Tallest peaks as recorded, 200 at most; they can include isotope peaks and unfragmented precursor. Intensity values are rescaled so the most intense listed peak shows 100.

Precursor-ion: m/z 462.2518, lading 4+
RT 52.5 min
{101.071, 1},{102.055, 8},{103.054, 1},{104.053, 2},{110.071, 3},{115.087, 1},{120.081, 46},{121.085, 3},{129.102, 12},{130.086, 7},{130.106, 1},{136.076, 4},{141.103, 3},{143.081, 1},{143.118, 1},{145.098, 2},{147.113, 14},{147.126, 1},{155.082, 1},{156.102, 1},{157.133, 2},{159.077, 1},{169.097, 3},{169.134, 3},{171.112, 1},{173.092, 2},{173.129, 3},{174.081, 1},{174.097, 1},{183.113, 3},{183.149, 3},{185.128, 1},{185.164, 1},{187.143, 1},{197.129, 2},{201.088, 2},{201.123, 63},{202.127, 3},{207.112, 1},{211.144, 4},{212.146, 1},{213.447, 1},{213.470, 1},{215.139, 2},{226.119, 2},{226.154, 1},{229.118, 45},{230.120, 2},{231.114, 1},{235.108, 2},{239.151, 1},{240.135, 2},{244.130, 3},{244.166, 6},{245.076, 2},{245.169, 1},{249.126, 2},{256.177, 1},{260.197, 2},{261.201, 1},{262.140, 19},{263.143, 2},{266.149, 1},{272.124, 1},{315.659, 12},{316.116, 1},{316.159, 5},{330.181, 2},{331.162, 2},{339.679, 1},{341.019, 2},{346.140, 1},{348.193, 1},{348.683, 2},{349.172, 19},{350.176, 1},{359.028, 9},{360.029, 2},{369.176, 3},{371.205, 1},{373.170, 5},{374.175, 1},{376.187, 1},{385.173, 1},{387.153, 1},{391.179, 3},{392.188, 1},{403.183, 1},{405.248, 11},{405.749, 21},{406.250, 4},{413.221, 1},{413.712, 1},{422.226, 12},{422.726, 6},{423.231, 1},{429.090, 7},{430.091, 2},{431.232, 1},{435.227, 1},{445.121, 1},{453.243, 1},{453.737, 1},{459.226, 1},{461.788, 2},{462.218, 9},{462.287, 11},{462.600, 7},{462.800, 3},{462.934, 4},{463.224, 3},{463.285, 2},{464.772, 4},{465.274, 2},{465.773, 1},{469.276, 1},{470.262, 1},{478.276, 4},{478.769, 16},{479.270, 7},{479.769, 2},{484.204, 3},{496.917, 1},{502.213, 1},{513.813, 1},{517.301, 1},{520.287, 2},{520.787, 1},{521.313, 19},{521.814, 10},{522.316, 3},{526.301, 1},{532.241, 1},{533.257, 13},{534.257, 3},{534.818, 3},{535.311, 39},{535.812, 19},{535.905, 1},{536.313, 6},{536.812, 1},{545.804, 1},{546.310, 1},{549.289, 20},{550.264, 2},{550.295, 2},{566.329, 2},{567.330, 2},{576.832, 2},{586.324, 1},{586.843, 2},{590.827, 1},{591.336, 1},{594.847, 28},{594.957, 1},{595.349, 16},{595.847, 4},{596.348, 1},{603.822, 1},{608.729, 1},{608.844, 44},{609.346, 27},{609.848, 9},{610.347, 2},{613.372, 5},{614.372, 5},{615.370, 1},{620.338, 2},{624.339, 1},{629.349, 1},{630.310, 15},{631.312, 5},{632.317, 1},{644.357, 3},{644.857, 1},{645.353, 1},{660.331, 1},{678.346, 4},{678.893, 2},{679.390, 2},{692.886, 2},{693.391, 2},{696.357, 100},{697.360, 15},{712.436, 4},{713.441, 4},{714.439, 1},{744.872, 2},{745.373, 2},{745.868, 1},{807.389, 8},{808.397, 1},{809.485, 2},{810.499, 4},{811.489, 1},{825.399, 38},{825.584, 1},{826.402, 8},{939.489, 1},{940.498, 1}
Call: VRDSTGARIIFPAAEDK (very strong, 99%)
PTMs: none
Mass error: +2.0 ppm
Intensity explained: 36%
Bond coverage: 12 of 16
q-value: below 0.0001
Source protein: Vigilin (Hdlbp, Q8VDJ3)
Residues: 753-769
Neutral mass: 1844.978 Da
Order not fixed by the main ion series: V1-R2, S4-T5, G6-R8
Fragment matches: 147.113 [y1] | 262.140 [y2] | 391.179 [y3] | 533.257 [y5] | 630.310 [y6] | 315.659 [y6 2+] | 644.357 [y12 2+] | 256.177 [b2] | 371.205 [b3] | 422.226 [b8 2+] | 478.769 [b9 2+] | 535.311 [b10 2+] | 608.844 [b11 2+] | 692.886 [b13 2+] | 129.102 [y1-H2O] | 130.086 [y1-NH3] | 244.130 [y2-H2O] | 373.170 [y3-H2O] | 239.151 [b2-NH3] | 120.081 [b2-NH3 2+] | 413.221 [b8-H2O 2+] | 413.712 [b8-NH3 2+] | 526.301 [b10-H2O 2+] | 240.135 [int(PAA)] | 272.124 [int(AAE)] | 316.116 [int(AED)] | 369.176 [int(PAAE)] | 387.153 [int(AAED)] | 484.204 [int(PAAED)] | 102.055 [imm E] | 130.106 [y1-H2O isotope] | 263.143 [y2 isotope] | 316.159 [y6 2+ isotope] | 374.175 [y3-H2O isotope] | 422.726 [b8 2+ isotope] | 423.231 [b8 2+ 2nd isotope] | 479.270 [b9 2+ isotope] | 479.769 [b9 2+ 2nd isotope] | 534.257 [y5 isotope] | 535.812 [b10 2+ isotope] | 536.313 [b10 2+ 2nd isotope] | 536.812 [b10 2+ 3rd isotope] | 609.346 [b11 2+ isotope] | 609.848 [b11 2+ 2nd isotope] | 610.347 [b11 2+ 3rd isotope] | 631.312 [y6 isotope] | 632.317 [y6 2nd isotope] | 644.857 [y12 2+ isotope] | 645.353 [y12 2+ 2nd isotope] | 693.391 [b13 2+ isotope]

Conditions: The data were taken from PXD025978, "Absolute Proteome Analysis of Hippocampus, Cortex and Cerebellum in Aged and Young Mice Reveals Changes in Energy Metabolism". Sample source (organism): Mus musculus. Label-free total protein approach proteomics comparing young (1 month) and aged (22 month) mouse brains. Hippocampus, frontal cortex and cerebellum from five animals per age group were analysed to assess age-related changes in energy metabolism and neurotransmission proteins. Sample details: strain: C57BL/10J; extract: SDS lysate, MED FASP LysC and trypsin digest. The sample was digested using trypsin. Precursors were fragmented using HCD; instrument: Q Exactive HF.